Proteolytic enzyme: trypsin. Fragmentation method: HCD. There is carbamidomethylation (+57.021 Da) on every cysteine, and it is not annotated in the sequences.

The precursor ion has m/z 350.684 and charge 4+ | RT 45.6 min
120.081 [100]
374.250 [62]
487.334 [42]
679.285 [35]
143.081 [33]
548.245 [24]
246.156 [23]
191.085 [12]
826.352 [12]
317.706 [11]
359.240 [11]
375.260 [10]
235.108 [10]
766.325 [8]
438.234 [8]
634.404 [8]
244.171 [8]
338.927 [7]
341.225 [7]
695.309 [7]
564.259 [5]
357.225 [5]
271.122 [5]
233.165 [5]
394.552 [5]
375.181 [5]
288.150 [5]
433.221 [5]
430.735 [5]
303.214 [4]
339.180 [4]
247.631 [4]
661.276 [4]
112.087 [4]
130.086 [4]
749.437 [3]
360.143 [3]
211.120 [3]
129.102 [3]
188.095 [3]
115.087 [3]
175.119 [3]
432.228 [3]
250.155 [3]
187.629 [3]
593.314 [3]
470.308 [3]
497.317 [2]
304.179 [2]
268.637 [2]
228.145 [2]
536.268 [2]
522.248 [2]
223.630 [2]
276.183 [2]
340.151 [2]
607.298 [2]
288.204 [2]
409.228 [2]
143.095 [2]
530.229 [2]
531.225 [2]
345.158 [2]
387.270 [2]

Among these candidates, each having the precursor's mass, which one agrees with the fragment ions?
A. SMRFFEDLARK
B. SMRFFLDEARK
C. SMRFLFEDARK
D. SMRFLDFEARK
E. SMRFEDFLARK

The answer is E.

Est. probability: 0.99
Matched peaks:
112.09 imm(R-NH3)
120.08 imm(F)
129.10 y1-H2O
130.09 y1-NH3
187.63 y3++
188.10 b3++
191.09 a2
228.15 int(AR)
244.17 y4++
276.18 int(RF-CO)
288.15 int(MR)
303.21 y2
304.18 int(RF)
317.71 y5++
357.23 y3-NH3
374.25 y3
375.18 b3
394.55 y9+++
430.74 y7-H2O++
433.22 int(RFE)
438.23 y10+++
470.31 y4-NH3
487.33 y4
522.25 b4
548.25 int(RFED)
564.26 int(MRFE)
634.40 y5
749.44 y6
766.33 b6